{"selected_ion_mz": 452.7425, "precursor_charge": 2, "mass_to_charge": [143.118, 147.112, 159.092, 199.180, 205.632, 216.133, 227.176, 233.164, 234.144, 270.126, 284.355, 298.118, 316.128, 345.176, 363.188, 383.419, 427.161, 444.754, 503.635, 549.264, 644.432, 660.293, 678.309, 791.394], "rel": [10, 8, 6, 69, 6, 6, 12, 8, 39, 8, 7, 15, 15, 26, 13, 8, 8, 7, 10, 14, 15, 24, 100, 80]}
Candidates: {"LLEWESK": "confident, 99%"}
PTMs: none
Formula: C42H65N9O13
Monoisotopic mass: 903.4702 Da
Explained intensity: 83%
Bonds covered: 6 of 6
From protein: Heterogeneous nuclear ribonucleoprotein L (HNRNPL, P14866)
Location: 546-552
Cleavage: one end was not made by the enzyme
Order not fixed by the main ion series: none
Fragment ions:
- y1, 147.112
- W immonium, 159.092
- a2, 199.180
- y2-H2O, 216.133
- b2, 227.176
- y2, 234.144
- int EW-H2O, 298.118
- int EW, 316.128
- y3-H2O, 345.176
- y3, 363.188
- y4, 549.264
- y5-H2O, 660.293
- y5, 678.309
- y6, 791.394

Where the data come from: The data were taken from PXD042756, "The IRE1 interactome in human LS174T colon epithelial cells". The sample is from Homo sapiens. Sample details: strain: LS174T; material: colon epithelial cell line. The protein sample was treated with trypsin for digestion. What were the spectra measured on? Q Exactive. Fragment peaks have been charge-reduced to 1+ wherever their charge could be determined.